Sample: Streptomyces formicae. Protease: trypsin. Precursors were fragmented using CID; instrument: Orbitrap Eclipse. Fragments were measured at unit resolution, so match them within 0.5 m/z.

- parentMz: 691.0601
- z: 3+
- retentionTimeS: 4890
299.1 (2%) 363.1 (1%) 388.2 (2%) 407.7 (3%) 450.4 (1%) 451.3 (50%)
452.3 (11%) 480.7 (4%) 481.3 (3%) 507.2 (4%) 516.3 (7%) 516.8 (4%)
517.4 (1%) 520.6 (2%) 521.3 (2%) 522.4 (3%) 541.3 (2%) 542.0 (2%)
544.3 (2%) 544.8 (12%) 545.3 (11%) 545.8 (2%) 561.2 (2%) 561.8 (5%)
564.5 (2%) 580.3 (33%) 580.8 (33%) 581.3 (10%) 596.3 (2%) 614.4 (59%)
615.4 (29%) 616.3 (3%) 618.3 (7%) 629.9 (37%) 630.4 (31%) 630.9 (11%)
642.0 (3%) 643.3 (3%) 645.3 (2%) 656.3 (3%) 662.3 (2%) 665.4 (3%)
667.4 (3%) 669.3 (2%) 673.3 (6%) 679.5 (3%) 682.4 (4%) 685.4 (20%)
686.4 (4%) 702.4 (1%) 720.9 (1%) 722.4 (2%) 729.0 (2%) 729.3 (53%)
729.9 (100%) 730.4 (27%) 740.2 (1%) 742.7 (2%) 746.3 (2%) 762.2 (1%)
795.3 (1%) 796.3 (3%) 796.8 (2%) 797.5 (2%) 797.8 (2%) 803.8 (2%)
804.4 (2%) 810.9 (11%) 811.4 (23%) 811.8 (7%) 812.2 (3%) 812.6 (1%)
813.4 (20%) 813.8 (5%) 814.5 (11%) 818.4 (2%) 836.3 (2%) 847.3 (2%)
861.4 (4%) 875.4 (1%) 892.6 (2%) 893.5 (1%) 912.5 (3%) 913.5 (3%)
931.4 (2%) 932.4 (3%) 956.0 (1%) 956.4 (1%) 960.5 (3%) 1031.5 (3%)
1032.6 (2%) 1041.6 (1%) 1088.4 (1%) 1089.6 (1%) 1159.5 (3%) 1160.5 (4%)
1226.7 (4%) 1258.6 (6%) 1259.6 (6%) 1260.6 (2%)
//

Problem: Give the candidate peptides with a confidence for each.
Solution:
  [TMTpro]-ALDAGDLAGAVQAYK[TMTpro]	99%

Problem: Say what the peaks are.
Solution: 451.3 -> y1 | 452.3 -> y1 isotope | 480.7 -> b7(2+) | 516.3 -> b8(2+) | 544.8 -> b9(2+) | 580.8 -> b10(2+) | 614.4 -> y2 | 615.4 -> y2 isotope | 629.9 -> b11(2+) | 667.4 -> y3-H2O | 685.4 -> y3 | 686.4 -> y3 isotope | 729.9 -> b13(2+) | 811.4 -> b14(2+) | 813.4 -> y4 | 912.5 -> y5 | 960.5 -> b7 | 1031.5 -> b8 | 1032.6 -> b8 isotope | 1258.6 -> b11 | 1259.6 -> b11 isotope

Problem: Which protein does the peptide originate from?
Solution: Thioredoxin domain-containing protein EC-YbbN (KY5_5545, A0A291QGI2), residues 200 to 214.

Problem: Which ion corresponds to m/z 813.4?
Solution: m/z 813.4 corresponds to y4, i.e. the last 4 residues (QAYK), charge 1+.